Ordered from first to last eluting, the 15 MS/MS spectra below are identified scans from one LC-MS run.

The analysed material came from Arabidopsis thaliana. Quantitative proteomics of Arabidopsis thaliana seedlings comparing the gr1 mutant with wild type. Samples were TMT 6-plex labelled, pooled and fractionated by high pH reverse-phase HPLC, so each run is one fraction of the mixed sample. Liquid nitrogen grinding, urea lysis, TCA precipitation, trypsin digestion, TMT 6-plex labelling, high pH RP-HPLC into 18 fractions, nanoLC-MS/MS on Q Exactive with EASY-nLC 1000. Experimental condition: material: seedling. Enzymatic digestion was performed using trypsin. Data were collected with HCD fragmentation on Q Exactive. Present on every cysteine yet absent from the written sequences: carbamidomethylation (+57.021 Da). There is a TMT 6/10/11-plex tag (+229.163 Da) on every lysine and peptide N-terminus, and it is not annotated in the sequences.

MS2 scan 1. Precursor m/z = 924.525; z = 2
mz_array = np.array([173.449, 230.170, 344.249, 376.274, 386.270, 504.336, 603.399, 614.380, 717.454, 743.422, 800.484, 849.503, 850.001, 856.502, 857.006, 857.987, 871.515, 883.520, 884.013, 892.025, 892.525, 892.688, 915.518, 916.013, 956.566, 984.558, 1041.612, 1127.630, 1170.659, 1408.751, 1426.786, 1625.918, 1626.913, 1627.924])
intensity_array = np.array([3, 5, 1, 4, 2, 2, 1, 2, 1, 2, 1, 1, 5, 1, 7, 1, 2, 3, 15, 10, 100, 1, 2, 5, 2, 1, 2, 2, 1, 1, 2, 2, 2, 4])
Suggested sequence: RVEELQM(ox)NVQK
Confidence in the match: 90%
Measured neutral mass: 1847.035 Da
Peak assignments: cleaved tag at 230.170; y_1 at 376.274; b_1 at 386.270; y_2 at 504.336; y_3 at 603.399; b_3 at 614.380; b_4 at 743.422; y_5-CH4SO at 800.484; b_5 at 856.502; p-CH4SO^2 at 892.525; p-H2O^2 at 915.518; p-NH3^2 at 916.013; a_6 at 956.566; b_6 at 984.558; y_8-CH4SO at 1170.659

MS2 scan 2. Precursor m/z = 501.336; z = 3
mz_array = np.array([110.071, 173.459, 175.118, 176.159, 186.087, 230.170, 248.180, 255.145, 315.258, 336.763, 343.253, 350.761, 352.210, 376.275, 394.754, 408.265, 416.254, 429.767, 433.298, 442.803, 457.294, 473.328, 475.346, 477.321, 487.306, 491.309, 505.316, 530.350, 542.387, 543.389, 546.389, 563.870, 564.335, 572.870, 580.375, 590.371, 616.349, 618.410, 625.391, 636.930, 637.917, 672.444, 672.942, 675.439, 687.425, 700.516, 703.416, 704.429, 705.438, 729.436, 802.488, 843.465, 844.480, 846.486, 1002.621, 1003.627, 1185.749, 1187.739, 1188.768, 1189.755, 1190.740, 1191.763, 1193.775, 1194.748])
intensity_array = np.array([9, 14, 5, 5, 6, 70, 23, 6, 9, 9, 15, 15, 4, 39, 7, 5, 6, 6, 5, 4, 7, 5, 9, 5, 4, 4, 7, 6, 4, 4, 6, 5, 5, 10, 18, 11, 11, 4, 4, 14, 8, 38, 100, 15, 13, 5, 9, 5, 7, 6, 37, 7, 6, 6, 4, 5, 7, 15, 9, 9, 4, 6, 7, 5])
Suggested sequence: IKPSLEK
Confidence in the match: 99%
Measured neutral mass: 1500.986 Da
Peak assignments: cleaved tag at 230.170; a_1 at 315.258; b_1 at 343.253; b_2^2 at 350.761; y_1 at 376.275; b_4^2 at 442.803; y_2-H2O at 487.306; y_2 at 505.316; b_6^2 at 563.870; y_6^2 at 580.375; y_3 at 618.410; y_4-H2O at 687.425; b_2 at 700.516; y_4 at 705.438; y_5 at 802.488

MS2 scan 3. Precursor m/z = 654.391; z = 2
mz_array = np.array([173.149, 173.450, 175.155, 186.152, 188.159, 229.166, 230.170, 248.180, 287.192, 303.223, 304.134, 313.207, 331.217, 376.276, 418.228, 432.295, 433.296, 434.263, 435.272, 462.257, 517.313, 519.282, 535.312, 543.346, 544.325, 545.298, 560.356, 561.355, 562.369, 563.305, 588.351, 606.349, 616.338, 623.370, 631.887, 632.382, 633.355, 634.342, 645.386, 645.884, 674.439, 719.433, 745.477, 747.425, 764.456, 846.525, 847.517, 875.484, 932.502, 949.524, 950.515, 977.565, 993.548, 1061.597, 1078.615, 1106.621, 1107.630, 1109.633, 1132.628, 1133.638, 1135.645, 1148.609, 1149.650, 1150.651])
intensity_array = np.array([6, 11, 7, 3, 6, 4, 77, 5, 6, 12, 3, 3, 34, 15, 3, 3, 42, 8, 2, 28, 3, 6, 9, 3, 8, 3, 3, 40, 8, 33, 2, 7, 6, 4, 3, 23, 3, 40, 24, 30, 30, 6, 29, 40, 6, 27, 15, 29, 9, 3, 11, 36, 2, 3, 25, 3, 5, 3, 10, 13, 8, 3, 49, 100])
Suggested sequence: TMTALQGK
Confidence in the match: 99%
Measured neutral mass: 1306.767 Da
Peak assignments: cleaved tag at 230.170; a_1 at 303.223; MTA internal at 304.134; b_1 at 331.217; y_1 at 376.276; y_2 at 433.296; a_2 at 434.263; b_2 at 462.257; a_3 at 535.312; y_3-H2O at 543.346; y_3-NH3 at 544.325; b_3-H2O at 545.298; y_3 at 561.355; b_3 at 563.305; a_4 at 606.349; b_4-H2O at 616.338; b_4 at 634.342; p-H2O^2 at 645.386; p-H2O^2 iso1 at 645.884; y_4 at 674.439; a_5 at 719.433; y_5 at 745.477; b_5 at 747.425; y_6 at 846.525; b_6 at 875.484; b_7 at 932.502; y_7 at 977.565

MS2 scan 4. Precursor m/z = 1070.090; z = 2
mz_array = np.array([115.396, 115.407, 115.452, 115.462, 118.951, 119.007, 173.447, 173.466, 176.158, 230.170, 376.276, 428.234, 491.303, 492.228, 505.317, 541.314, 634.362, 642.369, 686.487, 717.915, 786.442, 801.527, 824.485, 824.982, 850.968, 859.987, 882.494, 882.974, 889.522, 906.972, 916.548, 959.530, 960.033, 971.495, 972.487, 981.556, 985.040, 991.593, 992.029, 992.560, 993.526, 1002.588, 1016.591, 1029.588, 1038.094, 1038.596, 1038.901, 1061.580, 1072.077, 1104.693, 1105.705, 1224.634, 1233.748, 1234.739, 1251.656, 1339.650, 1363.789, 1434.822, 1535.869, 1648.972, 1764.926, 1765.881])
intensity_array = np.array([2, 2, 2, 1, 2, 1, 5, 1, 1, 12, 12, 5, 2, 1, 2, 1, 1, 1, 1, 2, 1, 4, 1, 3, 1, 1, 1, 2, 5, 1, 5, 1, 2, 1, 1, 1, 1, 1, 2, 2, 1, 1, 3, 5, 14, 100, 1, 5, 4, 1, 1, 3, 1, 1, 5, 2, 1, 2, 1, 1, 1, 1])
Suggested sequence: M(ox)DLTAEELKEEK
Confidence in the match: 90%
Measured neutral mass: 2138.165 Da
Peak assignments: cleaved tag at 230.170; y_1 at 376.276; b_2-CH4SO at 428.234; b_2 at 492.228; y_2 at 505.317; b_3-CH4SO at 541.314; y_3 at 634.362; b_4-CH4SO at 642.369; y_10^2 at 824.485; p-CH4SO^2 at 1038.094; p-NH3^2 at 1061.580; y_5 at 1104.693; y_5 iso1 at 1105.705; y_6 at 1233.748

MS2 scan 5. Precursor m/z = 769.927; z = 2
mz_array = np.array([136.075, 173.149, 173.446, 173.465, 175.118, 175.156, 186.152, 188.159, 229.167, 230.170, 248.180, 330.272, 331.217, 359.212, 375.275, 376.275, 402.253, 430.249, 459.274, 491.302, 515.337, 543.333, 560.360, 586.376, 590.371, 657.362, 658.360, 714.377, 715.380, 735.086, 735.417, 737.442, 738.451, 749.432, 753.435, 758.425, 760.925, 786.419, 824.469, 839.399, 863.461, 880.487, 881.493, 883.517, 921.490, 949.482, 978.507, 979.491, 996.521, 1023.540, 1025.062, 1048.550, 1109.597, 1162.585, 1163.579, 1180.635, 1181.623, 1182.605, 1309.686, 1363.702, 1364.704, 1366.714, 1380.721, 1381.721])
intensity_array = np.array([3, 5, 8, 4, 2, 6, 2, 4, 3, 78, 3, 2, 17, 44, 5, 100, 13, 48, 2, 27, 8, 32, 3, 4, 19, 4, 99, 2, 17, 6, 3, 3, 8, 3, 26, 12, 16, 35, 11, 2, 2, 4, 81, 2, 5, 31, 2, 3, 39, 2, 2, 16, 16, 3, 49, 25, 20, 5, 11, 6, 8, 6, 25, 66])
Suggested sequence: EAIDGAYVDK
Confidence in the match: 99%
Measured neutral mass: 1537.839 Da
Peak assignments: Imm-Y at 136.075; cleaved tag at 230.170; a_1 at 331.217; b_1 at 359.212; y_1 at 376.275; a_2 at 402.253; b_2 at 430.249; y_2 at 491.302; a_3 at 515.337; b_3 at 543.333; y_3 at 590.371; b_4 at 658.360; b_5 at 715.380; y_4-H2O at 735.417; y_4 at 753.435; a_6 at 758.425; p-H2O^2 at 760.925; b_6 at 786.419; y_5 at 824.469; y_6 at 881.493; a_7 at 921.490; b_7 at 949.482; y_7-H2O at 978.507; y_7-NH3 at 979.491; y_7 at 996.521; b_8 at 1048.550; y_8 at 1109.597; b_9 at 1163.579; y_9 at 1180.635

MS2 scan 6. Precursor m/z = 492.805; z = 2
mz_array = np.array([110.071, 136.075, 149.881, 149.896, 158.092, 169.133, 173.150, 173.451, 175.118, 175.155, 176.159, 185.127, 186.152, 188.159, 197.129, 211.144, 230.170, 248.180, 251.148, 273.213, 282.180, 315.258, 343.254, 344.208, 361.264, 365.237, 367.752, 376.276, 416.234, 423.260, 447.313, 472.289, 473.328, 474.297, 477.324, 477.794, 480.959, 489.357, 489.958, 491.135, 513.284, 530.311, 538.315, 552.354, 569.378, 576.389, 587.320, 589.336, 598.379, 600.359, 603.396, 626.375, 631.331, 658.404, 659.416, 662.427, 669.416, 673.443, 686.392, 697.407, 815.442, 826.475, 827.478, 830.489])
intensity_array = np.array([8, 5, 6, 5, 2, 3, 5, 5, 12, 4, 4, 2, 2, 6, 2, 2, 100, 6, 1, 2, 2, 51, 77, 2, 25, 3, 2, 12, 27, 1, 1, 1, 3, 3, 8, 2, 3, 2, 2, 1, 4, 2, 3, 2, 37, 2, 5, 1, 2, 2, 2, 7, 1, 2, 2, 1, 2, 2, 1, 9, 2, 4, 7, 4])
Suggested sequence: ADPLALR
Confidence in the match: 95%
Measured neutral mass: 983.595 Da
Peak assignments: y_1-NH3 at 158.092; y_1 at 175.118; cleaved tag at 230.170; a_1 at 273.213; b_2 at 416.234; b_3 at 513.284; y_5-NH3 at 552.354; y_5 at 569.378; a_4 at 598.379; b_4 at 626.375; a_5 at 669.416; b_5 at 697.407

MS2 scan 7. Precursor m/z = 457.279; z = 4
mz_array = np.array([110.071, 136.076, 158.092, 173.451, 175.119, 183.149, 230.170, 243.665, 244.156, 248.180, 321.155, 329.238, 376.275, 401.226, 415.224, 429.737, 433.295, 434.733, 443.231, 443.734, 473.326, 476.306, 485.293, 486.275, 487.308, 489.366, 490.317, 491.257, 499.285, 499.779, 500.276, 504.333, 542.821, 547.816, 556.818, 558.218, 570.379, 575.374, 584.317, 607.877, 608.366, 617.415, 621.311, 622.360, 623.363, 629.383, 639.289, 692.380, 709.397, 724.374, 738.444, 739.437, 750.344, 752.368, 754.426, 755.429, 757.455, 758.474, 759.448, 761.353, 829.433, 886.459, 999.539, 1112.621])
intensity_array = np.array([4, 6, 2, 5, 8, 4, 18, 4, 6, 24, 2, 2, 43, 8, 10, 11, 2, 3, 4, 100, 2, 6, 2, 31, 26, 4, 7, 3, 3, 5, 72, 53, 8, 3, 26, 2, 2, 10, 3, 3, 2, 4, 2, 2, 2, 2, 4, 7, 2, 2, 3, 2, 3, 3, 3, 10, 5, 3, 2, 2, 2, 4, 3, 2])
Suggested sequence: VSFEHGLLPIQK
Confidence in the match: 98%
Measured neutral mass: 1825.087 Da
Peak assignments: Imm-H at 110.071; cleaved tag at 230.170; y_2-NH3^2 at 244.156; b_1 at 329.238; y_1 at 376.275; b_5^2 at 415.224; b_6-H2O^2 at 434.733; b_6^2 at 443.734; y_2-NH3 at 487.308; b_7^2 at 500.276; y_2 at 504.333; b_8-H2O^2 at 547.816; b_8^2 at 556.818; y_3 at 617.415; b_4 at 692.380; b_5 at 829.433; b_6 at 886.459; b_7 at 999.539; b_8 at 1112.621

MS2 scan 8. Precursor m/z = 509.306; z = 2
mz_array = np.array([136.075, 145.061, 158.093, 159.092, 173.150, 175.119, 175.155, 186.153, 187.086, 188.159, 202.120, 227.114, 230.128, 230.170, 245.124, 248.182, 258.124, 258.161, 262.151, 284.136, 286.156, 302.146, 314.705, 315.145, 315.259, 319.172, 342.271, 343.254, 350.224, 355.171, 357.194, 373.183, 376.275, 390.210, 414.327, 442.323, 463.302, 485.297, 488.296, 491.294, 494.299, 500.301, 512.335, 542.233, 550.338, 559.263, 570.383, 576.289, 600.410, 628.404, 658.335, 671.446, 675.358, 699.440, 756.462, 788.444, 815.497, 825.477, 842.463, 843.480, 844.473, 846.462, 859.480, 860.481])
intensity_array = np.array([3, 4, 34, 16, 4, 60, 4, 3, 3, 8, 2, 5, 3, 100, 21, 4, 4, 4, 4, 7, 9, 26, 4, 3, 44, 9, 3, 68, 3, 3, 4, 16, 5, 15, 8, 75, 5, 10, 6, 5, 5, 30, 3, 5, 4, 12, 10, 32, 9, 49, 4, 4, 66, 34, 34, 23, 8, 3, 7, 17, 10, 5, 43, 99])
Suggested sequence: IVWAGSR
Confidence in the match: 99%
Measured neutral mass: 1016.597 Da
Peak assignments: GS internal at 145.061; y_1-NH3 at 158.093; Imm-W at 159.092; y_1 at 175.119; WA-CO internal at 230.128; cleaved tag at 230.170; y_2-NH3 at 245.124; WA internal at 258.124; VW-CO internal at 258.161; y_2 at 262.151; VW internal at 286.156; y_3-NH3 at 302.146; WAG internal at 315.145; a_1 at 315.259; y_3 at 319.172; b_1 at 343.254; VWA internal at 357.194; y_4-NH3 at 373.183; y_4 at 390.210; a_2 at 414.327; b_2 at 442.323; p-H2O^2 at 500.301; y_5-NH3 at 559.263; y_5 at 576.289; a_3 at 600.410; b_3 at 628.404; y_6-NH3 at 658.335; a_4 at 671.446; y_6 at 675.358; b_4 at 699.440; b_5 at 756.462; b_6-H2O at 825.477

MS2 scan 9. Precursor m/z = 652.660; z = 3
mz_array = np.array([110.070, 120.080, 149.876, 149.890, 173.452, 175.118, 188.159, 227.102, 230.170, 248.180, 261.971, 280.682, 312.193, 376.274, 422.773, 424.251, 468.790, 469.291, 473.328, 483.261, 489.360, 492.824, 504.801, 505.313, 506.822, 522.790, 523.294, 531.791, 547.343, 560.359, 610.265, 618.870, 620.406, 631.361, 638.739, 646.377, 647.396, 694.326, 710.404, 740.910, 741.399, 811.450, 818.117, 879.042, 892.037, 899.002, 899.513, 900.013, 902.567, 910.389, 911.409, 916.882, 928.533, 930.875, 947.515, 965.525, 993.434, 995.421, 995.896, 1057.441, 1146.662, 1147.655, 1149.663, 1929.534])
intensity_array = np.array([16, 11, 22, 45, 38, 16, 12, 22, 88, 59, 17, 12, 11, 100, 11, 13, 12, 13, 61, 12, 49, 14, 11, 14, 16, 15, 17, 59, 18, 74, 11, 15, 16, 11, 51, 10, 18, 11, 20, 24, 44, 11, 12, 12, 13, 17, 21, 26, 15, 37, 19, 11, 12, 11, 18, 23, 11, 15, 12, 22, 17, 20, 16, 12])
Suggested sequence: SFDDTDM(ox)PEIPSK
Confidence in the match: 90%
Measured neutral mass: 1954.958 Da
Peak assignments: Imm-F at 120.080; cleaved tag at 230.170; y_3^2 at 280.682; y_1 at 376.274; y_3 at 560.359; b_4 at 694.326; b_6 at 910.389; b_7-CH4SO at 993.434; b_7 at 1057.441

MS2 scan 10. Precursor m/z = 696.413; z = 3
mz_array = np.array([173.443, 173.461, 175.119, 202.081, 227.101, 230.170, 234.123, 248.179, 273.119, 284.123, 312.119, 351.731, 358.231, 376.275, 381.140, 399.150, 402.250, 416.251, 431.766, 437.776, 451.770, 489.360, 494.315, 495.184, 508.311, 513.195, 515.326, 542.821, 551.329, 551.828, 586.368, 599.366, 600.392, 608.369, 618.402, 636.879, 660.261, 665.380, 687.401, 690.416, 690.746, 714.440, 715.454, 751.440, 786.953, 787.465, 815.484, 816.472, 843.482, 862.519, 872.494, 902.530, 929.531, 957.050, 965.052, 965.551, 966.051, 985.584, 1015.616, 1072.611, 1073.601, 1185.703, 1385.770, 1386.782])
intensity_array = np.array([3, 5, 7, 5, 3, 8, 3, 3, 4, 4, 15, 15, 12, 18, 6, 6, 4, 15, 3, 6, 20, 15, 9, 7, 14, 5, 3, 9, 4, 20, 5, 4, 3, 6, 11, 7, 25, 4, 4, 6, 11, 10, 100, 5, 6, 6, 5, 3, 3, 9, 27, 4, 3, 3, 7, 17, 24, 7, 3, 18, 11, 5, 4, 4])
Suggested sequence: KDEAISIGTQALNLR
Confidence in the match: 99%
Measured neutral mass: 2086.217 Da
Peak assignments: y_1 at 175.119; cleaved tag at 230.170; b_2^2 at 351.731; y_3 at 402.250; b_3^2 at 416.251; b_4^2 at 451.770; b_5^2 at 508.311; y_4 at 515.326; b_6-H2O^2 at 542.821; b_6^2 at 551.828; y_5 at 586.368; b_7-H2O^2 at 599.366; b_7^2 at 608.369; b_8^2 at 636.879; b_9^2 at 687.401; p-H2O^3 at 690.416; p-NH3^3 at 690.746; b_10^2 at 751.440; b_11^2 at 786.953; y_7 at 815.484; b_12^2 at 843.482; y_8 at 872.494; b_4 at 902.530; b_14^2 at 957.050; y_9 at 985.584; b_5 at 1015.616; y_10 at 1072.611; y_11 at 1185.703; y_13 at 1385.770; y_13 iso1 at 1386.782

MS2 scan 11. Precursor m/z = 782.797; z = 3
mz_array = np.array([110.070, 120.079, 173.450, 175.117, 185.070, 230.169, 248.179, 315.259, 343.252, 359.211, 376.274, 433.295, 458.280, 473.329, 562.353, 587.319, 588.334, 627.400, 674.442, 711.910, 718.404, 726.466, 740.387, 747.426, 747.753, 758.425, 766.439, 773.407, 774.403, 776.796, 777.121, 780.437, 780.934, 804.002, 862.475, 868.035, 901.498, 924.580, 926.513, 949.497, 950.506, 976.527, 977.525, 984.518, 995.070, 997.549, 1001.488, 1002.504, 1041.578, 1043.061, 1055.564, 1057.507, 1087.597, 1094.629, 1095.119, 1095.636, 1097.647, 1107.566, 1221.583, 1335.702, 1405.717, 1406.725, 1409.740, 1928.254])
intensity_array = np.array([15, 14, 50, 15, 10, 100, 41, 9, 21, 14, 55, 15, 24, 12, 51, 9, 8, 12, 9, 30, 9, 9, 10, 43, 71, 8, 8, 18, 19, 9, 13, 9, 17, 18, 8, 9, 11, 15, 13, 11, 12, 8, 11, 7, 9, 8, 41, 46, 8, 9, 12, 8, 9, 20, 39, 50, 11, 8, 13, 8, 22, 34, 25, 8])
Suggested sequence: EFSFPIKDHLQLGK
Confidence in the match: 99%
Measured neutral mass: 2345.369 Da
Peak assignments: Imm-H at 110.070; Imm-F at 120.079; cleaved tag at 230.169; b_1 at 359.211; y_1 at 376.274; y_2 at 433.295; y_4 at 674.442; b_8^2 at 711.910; b_4 at 740.387; p-H2O^3 at 776.796; p-NH3^3 at 777.121; b_9^2 at 780.437; b_9^2 iso1 at 780.934; y_10^2 at 804.002; y_6 at 924.580; b_6 at 950.506

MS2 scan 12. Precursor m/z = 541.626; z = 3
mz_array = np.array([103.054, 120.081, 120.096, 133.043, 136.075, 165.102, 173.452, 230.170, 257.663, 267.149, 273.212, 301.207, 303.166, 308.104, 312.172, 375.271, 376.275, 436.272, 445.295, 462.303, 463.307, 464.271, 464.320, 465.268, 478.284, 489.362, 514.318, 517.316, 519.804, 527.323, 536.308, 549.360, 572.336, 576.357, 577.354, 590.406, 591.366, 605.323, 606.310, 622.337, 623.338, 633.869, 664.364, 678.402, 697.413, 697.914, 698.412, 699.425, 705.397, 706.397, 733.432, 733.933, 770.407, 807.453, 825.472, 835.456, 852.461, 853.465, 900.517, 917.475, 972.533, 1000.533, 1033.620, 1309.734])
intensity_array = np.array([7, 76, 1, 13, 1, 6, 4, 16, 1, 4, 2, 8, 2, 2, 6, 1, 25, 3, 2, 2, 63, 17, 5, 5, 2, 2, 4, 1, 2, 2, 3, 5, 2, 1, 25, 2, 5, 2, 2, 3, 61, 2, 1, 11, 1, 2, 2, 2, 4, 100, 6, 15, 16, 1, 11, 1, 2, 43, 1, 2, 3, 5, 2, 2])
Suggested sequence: AYLEFFCSK
Confidence in the match: 99%
Measured neutral mass: 1621.856 Da
Peak assignments: Imm-F at 120.081; Imm-C(cam) at 133.043; Imm-Y at 136.075; cleaved tag at 230.170; a_1 at 273.212; b_1 at 301.207; y_3-H2O^2 at 303.166; FC internal at 308.104; y_3^2 at 312.172; y_1 at 376.275; a_2 at 436.272; y_2-H2O at 445.295; y_2 at 463.307; b_2 at 464.271; a_3 at 549.360; b_3 at 577.354; y_3-H2O at 605.323; y_3-NH3 at 606.310; y_3 at 623.338; a_4 at 678.402; b_4 at 706.397; y_4 at 770.407; a_5 at 825.472; b_5-H2O at 835.456; b_5 at 853.465; y_5 at 917.475; a_6 at 972.533; b_6 at 1000.533

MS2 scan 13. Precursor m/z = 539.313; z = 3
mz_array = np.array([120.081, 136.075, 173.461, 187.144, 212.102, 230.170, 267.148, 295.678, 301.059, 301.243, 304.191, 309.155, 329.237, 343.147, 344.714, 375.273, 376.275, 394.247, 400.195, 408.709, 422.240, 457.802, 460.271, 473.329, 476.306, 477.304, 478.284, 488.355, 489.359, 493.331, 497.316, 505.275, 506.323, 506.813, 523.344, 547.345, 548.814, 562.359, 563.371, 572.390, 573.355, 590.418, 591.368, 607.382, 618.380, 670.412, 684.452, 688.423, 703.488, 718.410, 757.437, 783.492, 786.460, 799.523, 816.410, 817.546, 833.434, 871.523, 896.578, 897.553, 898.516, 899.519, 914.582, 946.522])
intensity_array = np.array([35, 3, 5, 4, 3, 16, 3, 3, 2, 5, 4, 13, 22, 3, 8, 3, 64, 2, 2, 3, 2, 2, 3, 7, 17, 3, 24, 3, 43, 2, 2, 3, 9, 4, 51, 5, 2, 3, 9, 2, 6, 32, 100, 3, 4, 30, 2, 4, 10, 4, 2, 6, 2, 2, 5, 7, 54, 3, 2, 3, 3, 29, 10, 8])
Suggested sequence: VFNQDLFFK
Confidence in the match: 99%
Measured neutral mass: 1614.917 Da
Peak assignments: Imm-F at 120.081; cleaved tag at 230.170; a_1 at 301.243; b_1 at 329.237; y_1 at 376.275; b_2 at 476.306; y_6-NH3^2 at 505.275; y_2-NH3 at 506.323; y_2 at 523.344; a_3 at 562.359; y_3 at 670.412; b_4 at 718.410; y_4 at 783.492; b_5-NH3 at 816.410; b_5 at 833.434; y_5 at 898.516; b_6 at 946.522

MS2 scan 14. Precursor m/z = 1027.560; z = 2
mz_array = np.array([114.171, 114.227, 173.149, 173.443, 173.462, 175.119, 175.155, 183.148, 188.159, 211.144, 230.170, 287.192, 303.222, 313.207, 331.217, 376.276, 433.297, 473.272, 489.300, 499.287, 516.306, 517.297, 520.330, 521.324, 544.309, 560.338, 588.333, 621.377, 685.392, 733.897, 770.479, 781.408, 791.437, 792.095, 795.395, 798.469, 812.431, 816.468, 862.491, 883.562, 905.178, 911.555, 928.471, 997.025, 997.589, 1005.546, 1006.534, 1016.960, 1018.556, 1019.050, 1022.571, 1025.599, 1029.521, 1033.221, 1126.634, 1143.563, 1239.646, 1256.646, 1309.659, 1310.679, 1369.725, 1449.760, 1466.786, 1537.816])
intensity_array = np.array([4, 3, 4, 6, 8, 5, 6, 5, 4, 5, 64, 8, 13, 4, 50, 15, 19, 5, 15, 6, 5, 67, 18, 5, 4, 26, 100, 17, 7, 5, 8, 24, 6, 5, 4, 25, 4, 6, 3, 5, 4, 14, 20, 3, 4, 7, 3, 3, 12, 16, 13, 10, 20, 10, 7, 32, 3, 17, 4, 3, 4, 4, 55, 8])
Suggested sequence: TWAPLLNTFCTSGK
Confidence in the match: 99%
Measured neutral mass: 2053.105 Da
Peak assignments: PL-CO internal at 183.148; PL internal at 211.144; cleaved tag at 230.170; a_1 at 303.222; b_1 at 331.217; y_1 at 376.276; y_2 at 433.297; a_2 at 489.300; b_2-H2O at 499.287; b_2 at 517.297; y_3 at 520.330; a_3 at 560.338; b_3 at 588.333; y_4 at 621.377; b_4 at 685.392; y_11^2 at 733.897; a_5 at 770.479; y_5 at 781.408; b_5 at 798.469; a_6 at 883.562; b_6 at 911.555; y_6 at 928.471; p-H2O^2 at 1018.556; p-NH3^2 at 1019.050; b_7 at 1025.599; y_7 at 1029.521; b_8 at 1126.634; y_8 at 1143.563; y_9 at 1256.646; y_10 at 1369.725; y_11-NH3 at 1449.760; y_11 at 1466.786; y_12 at 1537.816

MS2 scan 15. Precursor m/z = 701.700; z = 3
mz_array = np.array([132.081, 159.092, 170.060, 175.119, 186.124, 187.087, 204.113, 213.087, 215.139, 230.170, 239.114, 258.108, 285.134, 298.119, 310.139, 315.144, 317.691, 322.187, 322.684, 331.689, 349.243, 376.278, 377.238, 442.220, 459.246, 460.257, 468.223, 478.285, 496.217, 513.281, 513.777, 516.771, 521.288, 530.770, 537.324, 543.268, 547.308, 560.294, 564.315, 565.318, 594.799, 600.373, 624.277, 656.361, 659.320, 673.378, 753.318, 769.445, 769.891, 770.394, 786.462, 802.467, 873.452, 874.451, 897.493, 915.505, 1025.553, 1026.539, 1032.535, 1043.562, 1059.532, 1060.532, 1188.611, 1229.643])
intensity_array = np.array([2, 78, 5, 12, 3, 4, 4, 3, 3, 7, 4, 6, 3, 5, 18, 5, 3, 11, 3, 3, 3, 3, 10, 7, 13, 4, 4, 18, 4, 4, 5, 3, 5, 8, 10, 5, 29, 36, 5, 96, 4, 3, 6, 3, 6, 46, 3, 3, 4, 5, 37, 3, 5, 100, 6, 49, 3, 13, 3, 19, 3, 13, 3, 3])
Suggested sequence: FTSPPDWQEILTHFR
Confidence in the match: 99%
Measured neutral mass: 2102.078 Da
Peak assignments: Imm-W at 159.092; y_1 at 175.119; PD internal at 213.087; LT internal at 215.139; cleaved tag at 230.170; TH internal at 239.114; QE internal at 258.108; HF internal at 285.134; PPD internal at 310.139; WQ internal at 315.144; y_2 at 322.187; a_1 at 349.243; b_1 at 377.238; y_3-NH3 at 442.220; y_3 at 459.246; b_2 at 478.285; PPDW internal at 496.217; y_8-H2O^2 at 513.281; y_8-NH3^2 at 513.777; a_3 at 537.324; y_4-NH3 at 543.268; b_3-H2O at 547.308; y_4 at 560.294; b_3 at 565.318; PPDWQ internal at 624.277; y_5 at 673.378; PPDWQE internal at 753.318; y_12^2 at 769.891; y_12^2 iso1 at 770.394; y_6 at 786.462; b_6 at 874.451; y_7-H2O at 897.493; y_7 at 915.505; y_8-H2O at 1025.553; y_8-NH3 at 1026.539; a_7 at 1032.535; y_8 at 1043.562; b_7 at 1060.532; y_9 at 1229.643